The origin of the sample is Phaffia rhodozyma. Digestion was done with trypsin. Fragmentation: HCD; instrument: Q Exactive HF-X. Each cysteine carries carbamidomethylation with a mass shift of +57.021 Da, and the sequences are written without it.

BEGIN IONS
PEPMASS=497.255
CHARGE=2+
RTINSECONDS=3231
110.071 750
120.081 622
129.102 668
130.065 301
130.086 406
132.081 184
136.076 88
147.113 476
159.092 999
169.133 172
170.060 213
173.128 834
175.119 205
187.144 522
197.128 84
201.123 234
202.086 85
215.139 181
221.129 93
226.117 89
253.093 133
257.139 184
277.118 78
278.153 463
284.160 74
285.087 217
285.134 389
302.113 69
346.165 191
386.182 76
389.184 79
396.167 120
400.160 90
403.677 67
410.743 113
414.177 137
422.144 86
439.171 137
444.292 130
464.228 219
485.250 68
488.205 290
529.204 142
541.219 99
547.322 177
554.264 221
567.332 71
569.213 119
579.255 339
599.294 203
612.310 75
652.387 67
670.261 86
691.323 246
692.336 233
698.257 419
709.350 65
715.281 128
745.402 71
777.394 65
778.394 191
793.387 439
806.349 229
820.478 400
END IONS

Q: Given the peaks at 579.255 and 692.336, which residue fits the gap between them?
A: The match is leucine or isoleucine (L/I): gap 113.081, residue mass 113.084.

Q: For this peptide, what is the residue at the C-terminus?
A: Arginine (R).

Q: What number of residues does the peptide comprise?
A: Number of residues: 9.

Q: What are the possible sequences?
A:
#1 SLTLDSMAR [0.99]

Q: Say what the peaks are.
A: a(2) = 173.13; y(1) = 175.12; b(2) = 201.12; b(3)-18 = 284.16; y(4) = 464.23; y(5) = 579.26; y(6) = 692.34; y(7) = 793.39
Probably mixed in: HFTVNFGPQHPAAHGVLR, charge 4, m/z 497.01; its peaks: b(2) = 285.13; b(3) = 386.18; y(4) = 444.29; b(4) = 485.25; b(5) = 599.29; y(6) = 652.39; y(8) = 820.48